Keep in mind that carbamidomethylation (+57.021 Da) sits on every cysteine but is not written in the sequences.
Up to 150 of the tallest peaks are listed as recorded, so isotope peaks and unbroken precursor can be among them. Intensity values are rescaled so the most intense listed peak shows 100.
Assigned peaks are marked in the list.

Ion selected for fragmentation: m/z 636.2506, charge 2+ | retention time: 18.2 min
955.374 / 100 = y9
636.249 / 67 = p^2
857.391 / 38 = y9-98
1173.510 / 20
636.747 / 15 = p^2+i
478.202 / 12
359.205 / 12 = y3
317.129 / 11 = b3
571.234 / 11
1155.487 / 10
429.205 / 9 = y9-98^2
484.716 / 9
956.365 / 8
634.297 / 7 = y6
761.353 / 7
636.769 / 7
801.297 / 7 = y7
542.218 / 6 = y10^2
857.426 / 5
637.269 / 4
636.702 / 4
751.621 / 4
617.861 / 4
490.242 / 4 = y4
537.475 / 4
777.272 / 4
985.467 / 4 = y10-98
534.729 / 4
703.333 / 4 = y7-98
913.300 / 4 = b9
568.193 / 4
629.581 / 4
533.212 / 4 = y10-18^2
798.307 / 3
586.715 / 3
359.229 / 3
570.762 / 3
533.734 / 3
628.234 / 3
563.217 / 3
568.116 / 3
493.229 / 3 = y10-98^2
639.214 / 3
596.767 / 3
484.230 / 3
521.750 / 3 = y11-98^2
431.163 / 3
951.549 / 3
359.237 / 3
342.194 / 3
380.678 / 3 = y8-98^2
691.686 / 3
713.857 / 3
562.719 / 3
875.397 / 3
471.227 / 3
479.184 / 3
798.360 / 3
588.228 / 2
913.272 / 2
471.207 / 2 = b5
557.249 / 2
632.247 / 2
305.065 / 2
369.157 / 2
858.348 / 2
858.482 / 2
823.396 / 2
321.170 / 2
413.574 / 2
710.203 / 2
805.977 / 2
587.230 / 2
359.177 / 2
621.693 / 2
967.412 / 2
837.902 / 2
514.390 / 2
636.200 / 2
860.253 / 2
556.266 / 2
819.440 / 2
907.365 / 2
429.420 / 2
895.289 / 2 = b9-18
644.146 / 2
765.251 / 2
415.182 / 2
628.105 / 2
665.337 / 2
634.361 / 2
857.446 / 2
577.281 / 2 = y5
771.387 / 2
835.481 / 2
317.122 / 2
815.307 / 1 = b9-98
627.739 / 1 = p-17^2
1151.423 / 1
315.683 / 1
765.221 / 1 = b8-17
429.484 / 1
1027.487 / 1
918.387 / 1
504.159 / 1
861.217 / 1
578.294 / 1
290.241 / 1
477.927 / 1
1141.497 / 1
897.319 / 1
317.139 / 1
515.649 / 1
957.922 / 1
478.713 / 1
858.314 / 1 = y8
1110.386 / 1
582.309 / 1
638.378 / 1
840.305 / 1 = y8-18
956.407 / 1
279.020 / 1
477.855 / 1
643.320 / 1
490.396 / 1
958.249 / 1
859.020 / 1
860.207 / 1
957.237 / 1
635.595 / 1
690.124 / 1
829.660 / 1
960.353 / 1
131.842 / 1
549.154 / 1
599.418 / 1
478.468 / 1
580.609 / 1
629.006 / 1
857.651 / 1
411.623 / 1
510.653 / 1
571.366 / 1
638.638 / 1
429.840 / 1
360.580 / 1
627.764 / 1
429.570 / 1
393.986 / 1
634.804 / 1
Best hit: MGQPGS(ph)GSMPSR (very high, 99%)
Mods: phosphorylation on S6; Chemical formula: C46H79N16O20PS2; Calculated monoisotopic mass: 1270.4836 Da; Cleavages seen: 8 of 11; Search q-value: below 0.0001; From protein: Ataxin-2 (ATXN2, Q99700)

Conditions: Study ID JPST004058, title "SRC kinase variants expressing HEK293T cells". Sample organism: Homo sapiens. Recorded for this sample: strain: HEK293T; material: cell lysate; extract: TiO2 phosphopeptide enrichment; genotype: GFP only (control). The peptides come from proteins digested with trypsin.